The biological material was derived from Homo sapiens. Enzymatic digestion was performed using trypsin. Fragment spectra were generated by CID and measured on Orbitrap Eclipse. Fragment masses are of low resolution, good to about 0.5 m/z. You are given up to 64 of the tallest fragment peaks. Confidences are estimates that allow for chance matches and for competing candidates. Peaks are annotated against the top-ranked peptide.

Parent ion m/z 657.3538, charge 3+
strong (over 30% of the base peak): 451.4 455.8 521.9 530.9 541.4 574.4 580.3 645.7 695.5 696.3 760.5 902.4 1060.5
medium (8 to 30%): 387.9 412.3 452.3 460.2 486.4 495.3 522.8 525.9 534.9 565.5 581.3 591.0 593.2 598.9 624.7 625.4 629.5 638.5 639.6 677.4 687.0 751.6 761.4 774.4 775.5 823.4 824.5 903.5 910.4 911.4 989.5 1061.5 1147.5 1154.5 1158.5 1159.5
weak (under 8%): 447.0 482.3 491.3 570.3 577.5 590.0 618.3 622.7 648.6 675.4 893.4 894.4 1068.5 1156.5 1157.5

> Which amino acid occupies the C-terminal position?
Lysine (K)

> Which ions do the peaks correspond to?
b7-H2O^2+: 521.9
y3: 695.5
y1: 451.4
b8^2+: 574.4
y2: 580.3
b11^2+: 760.5
y3 iso1: 696.3
b7: 1060.5
b7^2+: 530.9
y5^2+: 455.8
b5: 902.4
y5: 910.4
b4: 774.4
y7^2+: 534.9
b9^2+: 638.5
b6-H2O^2+: 486.4
b6^2+: 495.3
y8^2+: 598.9
b7 iso1: 1061.5
b8-H2O^2+: 565.5
b9-H2O^2+: 629.5
b10-H2O^2+: 687.0
y4: 823.4
y1 iso1: 452.3
b5 iso1: 903.5
b4 iso1: 775.5
y5 iso1: 911.4
b11-H2O^2+: 751.6
y2 iso1: 581.3
y4^2+: 412.3
b8: 1147.5
y7-H2O^2+: 525.9
b6: 989.5
y4 iso1: 824.5
y3-H2O: 677.4
y6^2+: 491.3
y8-H2O^2+: 590.0
y5-NH3: 893.4
b3: 675.4
y6-H2O^2+: 482.3
y9^2+: 648.6
y7: 1068.5

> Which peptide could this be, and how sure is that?
#1 [TMTpro]-QQNVQSASQDEK[TMTpro]: very strong

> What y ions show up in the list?
y1, y2, y3, y4, y5, y6, y7, y8 and y9.

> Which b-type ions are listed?
b3, b4, b5, b6, b7, b8, b9 and b11.

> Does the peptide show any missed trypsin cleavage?
Missed sites: 0.

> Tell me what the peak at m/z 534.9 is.
The peak at m/z 534.9 is the ion y7^2+, which here means the last 7 residues (SASQDEK), charge 2+.